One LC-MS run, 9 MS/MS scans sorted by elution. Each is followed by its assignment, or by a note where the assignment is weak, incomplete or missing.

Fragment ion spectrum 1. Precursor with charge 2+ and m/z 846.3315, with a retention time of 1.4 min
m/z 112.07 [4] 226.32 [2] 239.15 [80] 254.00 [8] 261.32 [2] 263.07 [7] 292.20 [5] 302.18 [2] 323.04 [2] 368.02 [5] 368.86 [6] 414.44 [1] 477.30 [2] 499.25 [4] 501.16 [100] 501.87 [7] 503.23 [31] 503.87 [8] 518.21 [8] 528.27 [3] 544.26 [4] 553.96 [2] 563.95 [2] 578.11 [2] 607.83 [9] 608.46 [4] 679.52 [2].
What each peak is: none made
Assignment: no peptide assigned

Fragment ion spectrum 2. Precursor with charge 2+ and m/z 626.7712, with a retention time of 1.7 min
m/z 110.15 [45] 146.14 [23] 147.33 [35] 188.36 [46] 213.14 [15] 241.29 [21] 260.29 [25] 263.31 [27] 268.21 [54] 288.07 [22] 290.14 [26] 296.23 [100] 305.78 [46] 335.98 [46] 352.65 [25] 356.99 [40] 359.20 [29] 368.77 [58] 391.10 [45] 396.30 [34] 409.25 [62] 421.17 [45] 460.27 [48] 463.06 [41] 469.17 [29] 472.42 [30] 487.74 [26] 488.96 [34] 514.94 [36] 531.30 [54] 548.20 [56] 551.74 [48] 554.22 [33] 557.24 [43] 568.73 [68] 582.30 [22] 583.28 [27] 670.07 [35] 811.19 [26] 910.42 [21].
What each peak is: none made
Assignment: unidentified

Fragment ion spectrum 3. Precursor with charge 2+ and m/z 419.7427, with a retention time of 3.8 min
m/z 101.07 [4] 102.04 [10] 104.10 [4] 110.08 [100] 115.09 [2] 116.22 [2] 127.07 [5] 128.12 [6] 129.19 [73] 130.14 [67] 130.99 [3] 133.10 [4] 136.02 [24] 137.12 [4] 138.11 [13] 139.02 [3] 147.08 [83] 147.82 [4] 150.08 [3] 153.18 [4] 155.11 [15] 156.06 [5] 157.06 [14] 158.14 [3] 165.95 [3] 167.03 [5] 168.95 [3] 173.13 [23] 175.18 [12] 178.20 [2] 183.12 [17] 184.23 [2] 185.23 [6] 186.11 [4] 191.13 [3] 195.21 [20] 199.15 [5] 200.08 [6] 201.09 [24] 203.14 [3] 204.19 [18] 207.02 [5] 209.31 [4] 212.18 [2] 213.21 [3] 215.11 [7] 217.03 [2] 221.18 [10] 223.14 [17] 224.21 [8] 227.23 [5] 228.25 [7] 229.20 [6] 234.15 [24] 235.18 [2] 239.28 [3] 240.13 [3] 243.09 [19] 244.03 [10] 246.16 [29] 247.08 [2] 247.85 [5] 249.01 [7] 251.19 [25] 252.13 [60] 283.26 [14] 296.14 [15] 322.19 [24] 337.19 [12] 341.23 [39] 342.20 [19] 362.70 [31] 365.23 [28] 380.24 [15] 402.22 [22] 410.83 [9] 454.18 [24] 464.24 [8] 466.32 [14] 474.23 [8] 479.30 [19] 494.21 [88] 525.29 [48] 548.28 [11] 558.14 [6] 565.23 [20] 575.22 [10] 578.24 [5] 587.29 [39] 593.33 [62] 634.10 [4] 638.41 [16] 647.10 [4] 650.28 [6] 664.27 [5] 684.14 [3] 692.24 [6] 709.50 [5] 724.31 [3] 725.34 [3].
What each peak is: 147.08: y1 +K | 246.16: y2 +V | 474.23: y4 +EV | 587.29: y5 +L | 362.70: y6^2+ +H | 115.09: b2 +GG | 252.13: b3 +H | 365.23: b4 +L | 494.21: b5 +E | 593.33: b6 +V | 234.15: b3-H2O | 575.22: b6-H2O | 337.19: a4 | 410.83: prec-H2O^2+ | 110.08: imm. H
Assignment: GGHLEVVK (favoured, 75%)

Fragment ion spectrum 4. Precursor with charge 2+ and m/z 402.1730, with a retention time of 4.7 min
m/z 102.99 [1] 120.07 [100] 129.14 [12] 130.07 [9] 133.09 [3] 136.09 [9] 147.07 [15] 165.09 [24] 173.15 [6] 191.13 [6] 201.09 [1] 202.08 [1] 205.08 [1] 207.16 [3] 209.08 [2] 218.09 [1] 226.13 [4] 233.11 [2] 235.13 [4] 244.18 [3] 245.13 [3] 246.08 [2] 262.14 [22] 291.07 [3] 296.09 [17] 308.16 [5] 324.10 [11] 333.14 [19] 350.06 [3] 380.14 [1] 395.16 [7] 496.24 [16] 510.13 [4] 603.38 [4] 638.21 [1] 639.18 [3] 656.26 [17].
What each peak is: none made
Assignment: none found

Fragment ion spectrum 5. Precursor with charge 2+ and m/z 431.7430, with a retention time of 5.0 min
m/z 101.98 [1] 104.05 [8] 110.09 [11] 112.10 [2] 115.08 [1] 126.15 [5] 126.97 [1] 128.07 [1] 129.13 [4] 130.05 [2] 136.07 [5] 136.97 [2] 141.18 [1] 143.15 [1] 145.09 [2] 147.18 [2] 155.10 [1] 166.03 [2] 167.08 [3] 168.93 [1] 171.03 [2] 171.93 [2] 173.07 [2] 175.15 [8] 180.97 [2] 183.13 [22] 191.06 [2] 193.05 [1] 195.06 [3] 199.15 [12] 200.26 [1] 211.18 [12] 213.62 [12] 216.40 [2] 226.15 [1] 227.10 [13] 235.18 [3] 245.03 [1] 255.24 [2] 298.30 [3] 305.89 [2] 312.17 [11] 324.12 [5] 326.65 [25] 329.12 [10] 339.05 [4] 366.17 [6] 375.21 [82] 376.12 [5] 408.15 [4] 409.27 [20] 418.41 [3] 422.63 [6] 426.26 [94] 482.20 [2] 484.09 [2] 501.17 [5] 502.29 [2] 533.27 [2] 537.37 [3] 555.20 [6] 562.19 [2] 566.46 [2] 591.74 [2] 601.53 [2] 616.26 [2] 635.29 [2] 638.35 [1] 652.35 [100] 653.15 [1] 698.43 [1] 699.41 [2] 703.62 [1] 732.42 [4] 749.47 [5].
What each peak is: 175.15: y1 +R | 329.12: y3 +PG | 426.26: y4 +P | 213.62: y4^2+ | 555.20: y5 +E | 652.35: y6 +P | 326.65: y6^2+ | 749.47: y7 +P | 375.21: y7^2+ | 211.18: b2 +IP | 312.17: y3-NH3 | 537.37: y5-H2O | 635.29: y6-NH3 | 732.42: y7-NH3 | 183.13: a2 | 409.27: y4-NH3 or a4
Assignment: IPPEPPGR (probable, 95%)

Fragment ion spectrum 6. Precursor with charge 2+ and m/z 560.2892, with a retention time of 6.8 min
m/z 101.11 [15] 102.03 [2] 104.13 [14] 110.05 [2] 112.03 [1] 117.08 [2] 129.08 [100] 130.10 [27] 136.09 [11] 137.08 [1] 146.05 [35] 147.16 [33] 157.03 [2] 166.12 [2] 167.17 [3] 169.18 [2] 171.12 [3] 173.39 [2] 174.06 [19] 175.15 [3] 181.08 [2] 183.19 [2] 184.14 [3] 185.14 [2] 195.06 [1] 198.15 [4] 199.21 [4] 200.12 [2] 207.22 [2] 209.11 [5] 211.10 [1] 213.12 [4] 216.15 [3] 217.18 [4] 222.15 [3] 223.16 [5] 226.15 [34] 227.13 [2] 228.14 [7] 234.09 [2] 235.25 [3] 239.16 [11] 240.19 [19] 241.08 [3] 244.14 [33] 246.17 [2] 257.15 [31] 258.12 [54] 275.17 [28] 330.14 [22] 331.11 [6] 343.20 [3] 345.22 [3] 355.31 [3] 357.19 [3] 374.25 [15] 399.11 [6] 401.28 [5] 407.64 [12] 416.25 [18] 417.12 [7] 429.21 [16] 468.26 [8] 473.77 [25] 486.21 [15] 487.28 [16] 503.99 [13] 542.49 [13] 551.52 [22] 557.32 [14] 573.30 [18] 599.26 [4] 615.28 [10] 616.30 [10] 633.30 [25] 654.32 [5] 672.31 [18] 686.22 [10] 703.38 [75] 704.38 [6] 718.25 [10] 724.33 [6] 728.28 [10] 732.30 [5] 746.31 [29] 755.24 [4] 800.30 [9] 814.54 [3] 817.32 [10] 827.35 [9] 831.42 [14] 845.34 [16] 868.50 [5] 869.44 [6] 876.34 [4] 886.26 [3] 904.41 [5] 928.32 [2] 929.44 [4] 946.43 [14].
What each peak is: none made
Assignment: none found

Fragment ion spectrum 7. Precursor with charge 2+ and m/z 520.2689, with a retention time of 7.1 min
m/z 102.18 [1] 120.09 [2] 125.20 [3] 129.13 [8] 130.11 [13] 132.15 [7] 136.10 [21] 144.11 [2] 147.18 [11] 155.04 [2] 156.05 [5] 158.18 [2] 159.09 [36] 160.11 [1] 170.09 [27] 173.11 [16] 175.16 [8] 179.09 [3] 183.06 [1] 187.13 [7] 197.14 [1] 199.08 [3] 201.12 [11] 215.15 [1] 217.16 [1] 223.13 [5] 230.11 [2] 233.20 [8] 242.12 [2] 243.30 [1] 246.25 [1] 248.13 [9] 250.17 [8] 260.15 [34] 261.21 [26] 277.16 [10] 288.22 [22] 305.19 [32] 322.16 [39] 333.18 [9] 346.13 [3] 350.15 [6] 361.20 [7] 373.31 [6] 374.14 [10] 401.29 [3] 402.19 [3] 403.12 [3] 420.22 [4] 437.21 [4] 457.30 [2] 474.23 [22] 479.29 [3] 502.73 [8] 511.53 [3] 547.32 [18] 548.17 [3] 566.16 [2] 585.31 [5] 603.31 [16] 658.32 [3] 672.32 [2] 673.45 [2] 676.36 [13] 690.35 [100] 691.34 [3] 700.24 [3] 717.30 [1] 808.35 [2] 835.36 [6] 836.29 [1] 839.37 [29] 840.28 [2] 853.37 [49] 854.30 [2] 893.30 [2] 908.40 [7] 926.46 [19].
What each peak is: 147.18: y1 +K | 248.13: y2 +T | 361.20: y3 +L | 547.32: y5 +GE | 676.36: y6 +E | 839.37: y7 +Y | 420.22: y7^2+ | 926.46: y8 +S | 201.12: b2 +LS | 893.30: b8 | 129.13: y1-H2O | 130.11: y1-NH3 | 658.32: y6-H2O | 908.40: y8-H2O | 346.13: b3-H2O | 173.11: a2 | 136.10: imm. Y | 548.17: y5 M+1 | 840.28: y7 M+1
Assignment: LSYEGELTK (secure, 98%)

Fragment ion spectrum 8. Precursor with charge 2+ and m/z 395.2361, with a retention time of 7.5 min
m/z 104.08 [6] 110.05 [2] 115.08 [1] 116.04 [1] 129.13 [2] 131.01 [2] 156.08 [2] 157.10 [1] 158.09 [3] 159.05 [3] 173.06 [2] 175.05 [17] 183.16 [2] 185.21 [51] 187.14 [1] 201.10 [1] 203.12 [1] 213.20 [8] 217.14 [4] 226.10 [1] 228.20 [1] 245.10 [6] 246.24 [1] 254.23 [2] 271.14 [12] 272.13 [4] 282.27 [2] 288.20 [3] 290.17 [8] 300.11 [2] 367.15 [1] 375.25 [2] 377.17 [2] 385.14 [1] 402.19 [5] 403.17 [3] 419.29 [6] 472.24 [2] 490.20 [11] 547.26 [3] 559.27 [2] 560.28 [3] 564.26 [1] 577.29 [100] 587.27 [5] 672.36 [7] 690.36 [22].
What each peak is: 175.05: y1 +R | 288.20: y2 +I | 419.29: y3 +M | 490.20: y4 +A | 577.29: y5 +S | 690.36: y6 +L | 213.20: b2 +VL | 158.09: y1-NH3 | 271.14: y2-NH3 | 402.19: y3-NH3 | 472.24: y4-H2O | 560.28: y5-NH3 | 672.36: y6-H2O | 185.21: a2 | 104.08: imm. M
Assignment: VLSAMIR (probable, 95%)

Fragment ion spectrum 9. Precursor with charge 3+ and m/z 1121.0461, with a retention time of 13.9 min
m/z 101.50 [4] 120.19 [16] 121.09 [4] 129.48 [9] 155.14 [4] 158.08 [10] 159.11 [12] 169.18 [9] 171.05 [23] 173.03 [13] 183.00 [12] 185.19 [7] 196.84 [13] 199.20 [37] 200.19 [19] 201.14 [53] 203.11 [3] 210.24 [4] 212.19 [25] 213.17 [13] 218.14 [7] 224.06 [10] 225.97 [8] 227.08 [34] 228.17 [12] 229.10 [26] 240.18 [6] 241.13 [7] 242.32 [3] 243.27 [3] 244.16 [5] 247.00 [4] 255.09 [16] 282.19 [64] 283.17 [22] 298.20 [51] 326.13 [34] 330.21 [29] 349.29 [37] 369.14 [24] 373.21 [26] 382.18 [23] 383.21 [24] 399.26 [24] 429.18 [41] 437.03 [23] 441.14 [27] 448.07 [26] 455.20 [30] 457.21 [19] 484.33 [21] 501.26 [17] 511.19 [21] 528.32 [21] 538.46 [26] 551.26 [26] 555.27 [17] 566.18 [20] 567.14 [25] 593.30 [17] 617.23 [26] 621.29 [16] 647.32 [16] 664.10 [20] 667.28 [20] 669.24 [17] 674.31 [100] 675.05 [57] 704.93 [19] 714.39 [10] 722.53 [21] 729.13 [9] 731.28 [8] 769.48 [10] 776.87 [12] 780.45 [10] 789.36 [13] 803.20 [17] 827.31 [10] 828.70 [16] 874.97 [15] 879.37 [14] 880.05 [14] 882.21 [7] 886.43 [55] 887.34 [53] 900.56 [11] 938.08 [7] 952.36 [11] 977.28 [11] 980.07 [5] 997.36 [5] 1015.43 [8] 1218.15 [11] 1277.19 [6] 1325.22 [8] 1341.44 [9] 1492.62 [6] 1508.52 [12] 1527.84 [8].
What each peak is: none made
Assignment: no peptide assigned

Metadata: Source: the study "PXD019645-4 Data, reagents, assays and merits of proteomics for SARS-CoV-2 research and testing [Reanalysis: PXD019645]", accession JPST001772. Spectral libraries for DIA and PRM assays of viral proteins were also generated. The enzyme used for digestion was trypsin. The instrument in this experiment was Orbitrap Fusion Lumos. The fragment scans are low resolution (about ±0.5 m/z).